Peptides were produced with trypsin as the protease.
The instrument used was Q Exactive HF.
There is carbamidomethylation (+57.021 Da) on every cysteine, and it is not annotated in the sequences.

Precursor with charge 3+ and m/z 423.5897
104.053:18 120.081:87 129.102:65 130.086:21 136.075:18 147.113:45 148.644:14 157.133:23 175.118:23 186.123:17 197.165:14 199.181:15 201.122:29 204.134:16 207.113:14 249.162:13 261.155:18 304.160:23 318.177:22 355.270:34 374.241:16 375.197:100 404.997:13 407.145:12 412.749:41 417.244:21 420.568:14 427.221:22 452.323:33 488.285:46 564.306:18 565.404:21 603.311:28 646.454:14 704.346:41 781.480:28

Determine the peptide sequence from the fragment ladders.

The neutral mass of the precursor (m/z 423.5897, 3+) is 1267.747 Da.

y series, read from the C-terminus, beginning at water plus a proton (19.018):
y1 147.113: +128.095 = K
y2 204.134: +57.021 = G
y3 261.155: +57.021 = G
y4 318.177: +57.022 = G
y5 375.197: +57.020 = G
y6 488.285: +113.088 = L/I
y7 603.311: +115.026 = D
Delta mass, final y ion to intact peptide (MH+): 665.44 = residues not identified by this step

b-ion series, N-terminus onward, starting at 1.007 (a proton):
b? 355.270: +354.263 = residues not identified by this step
b? 452.323: +97.053 = P
b? 565.404: +113.081 = L/I
b? 781.480: +216.076 = a gap (could be D + T, or E + S, in either order)

b 565.404 plus y 603.311 differs from the neutral mass plus two protons by 101.05 = T

The steps fix <gap 354.263>PLTDLGGGGK, where a mass stands for residues that they leave open. Leu and Ile weigh the same, so both are written L.

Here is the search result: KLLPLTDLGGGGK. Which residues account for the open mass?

354.263 Da is KLL, whose residues add up to 354.263.
Whole peptide: calculated 1267.750 Da, measured 1267.747.

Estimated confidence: 0.99
What each peak is: y1-H2O 129.102, y1-NH3 130.086, y1 147.113, y2-H2O 186.123, y2 204.134, y3 261.155, y4 318.177, b3 355.270, y5 375.197, internal PLTD 427.221, b4 452.323, y6 488.285, b5 565.404, y7 603.311, b7 781.480